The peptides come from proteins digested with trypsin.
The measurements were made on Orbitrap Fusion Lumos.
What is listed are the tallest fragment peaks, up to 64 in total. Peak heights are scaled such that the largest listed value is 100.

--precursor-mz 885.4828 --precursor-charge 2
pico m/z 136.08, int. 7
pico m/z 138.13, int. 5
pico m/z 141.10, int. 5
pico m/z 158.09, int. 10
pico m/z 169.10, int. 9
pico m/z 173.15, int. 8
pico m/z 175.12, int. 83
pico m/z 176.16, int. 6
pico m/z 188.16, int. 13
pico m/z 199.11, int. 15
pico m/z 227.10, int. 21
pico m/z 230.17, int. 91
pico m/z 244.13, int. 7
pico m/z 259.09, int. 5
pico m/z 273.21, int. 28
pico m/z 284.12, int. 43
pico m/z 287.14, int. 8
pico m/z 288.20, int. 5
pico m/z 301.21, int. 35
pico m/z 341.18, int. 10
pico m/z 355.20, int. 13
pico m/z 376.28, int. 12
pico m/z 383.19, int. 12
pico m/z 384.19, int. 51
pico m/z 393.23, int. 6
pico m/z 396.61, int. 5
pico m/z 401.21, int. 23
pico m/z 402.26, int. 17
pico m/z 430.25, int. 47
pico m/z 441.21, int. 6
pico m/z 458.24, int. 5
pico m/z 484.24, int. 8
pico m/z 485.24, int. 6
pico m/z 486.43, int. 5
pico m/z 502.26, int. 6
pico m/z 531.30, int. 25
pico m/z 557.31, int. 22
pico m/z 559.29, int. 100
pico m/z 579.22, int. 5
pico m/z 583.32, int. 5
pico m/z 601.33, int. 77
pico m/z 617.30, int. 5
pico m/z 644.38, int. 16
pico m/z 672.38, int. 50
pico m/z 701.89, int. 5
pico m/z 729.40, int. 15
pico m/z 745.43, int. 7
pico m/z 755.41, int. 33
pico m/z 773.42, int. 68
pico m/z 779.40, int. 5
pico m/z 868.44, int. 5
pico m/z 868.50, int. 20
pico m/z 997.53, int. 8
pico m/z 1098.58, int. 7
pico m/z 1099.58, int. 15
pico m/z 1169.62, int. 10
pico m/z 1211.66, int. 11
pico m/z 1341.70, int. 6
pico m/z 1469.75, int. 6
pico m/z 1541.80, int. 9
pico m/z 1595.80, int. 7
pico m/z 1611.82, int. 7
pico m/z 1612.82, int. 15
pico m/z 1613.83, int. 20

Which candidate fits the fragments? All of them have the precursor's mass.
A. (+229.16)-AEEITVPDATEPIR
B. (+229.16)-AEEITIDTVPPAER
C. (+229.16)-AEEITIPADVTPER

It's C: (+229.16)-AEEITIPADVTPER.

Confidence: almost certain, 99%
Marked peaks: b3 (559.29) | intact tag (230.17) | y1 (175.12) | y5 (601.33) | b5 (773.42) | y3-17 (384.19) | b4 (672.38) | b2 (430.25) | internal PAD (284.12) | b1 (301.21) | b5-18 (755.41) | a1 (273.21) | a3 (531.30) | y3 (401.21) | internal PE (227.10) | b6-18 (868.50) | a2 (402.26) | a4 (644.38) | internal TP (199.11) | internal PADV (383.19) | y11 (1211.66) | b9 (1169.62) | y1-17 (158.09) | internal PA (169.10) | internal PADVT (484.24) | y9 (997.53) | y2-17 (287.14) | a5 (745.43) | y10 (1098.58) | y13 (1469.75) | y4-17 (485.24) | y4 (502.26) | y5-18 (583.32) | internal PA-28 (141.10) | internal EE (259.09)